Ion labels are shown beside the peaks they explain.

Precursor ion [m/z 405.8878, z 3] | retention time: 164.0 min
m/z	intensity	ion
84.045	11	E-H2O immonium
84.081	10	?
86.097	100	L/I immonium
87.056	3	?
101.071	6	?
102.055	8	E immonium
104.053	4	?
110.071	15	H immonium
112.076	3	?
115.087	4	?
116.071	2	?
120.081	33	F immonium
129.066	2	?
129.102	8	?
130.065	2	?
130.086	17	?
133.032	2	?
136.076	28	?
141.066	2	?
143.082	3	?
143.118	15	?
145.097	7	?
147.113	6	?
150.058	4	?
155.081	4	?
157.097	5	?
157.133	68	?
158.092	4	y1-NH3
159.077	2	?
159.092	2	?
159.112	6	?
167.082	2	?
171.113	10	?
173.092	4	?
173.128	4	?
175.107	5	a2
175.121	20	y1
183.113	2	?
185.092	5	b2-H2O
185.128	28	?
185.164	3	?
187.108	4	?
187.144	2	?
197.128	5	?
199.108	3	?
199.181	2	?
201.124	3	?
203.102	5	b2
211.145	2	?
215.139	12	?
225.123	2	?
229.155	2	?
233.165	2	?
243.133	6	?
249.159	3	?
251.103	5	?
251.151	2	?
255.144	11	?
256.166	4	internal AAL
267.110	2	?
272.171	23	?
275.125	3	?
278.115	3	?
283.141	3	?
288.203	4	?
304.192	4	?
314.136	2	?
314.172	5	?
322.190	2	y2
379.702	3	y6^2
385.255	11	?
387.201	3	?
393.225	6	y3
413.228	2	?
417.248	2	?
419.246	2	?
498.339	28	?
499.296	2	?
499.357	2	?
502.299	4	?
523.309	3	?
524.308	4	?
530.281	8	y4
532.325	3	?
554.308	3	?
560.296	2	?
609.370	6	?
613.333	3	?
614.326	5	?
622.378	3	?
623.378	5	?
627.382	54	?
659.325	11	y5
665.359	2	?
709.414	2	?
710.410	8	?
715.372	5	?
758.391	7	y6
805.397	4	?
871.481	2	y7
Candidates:
1. TTAALVEHAFR [99%]
Molecular formula: C54H86N16O16
Error: +0.7 ppm
Bonds covered: 8 of 10
Order not shown by the fragments: none

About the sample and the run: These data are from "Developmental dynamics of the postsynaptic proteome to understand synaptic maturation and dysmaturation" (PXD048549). Species listed for the study: Callithrix jacchus and Mus musculus. Sample conditions: health: normal; time: adult; extract: postsynaptic density fraction. enzyme=trypsin. Instrument: Q Exactive HF-X, HCD.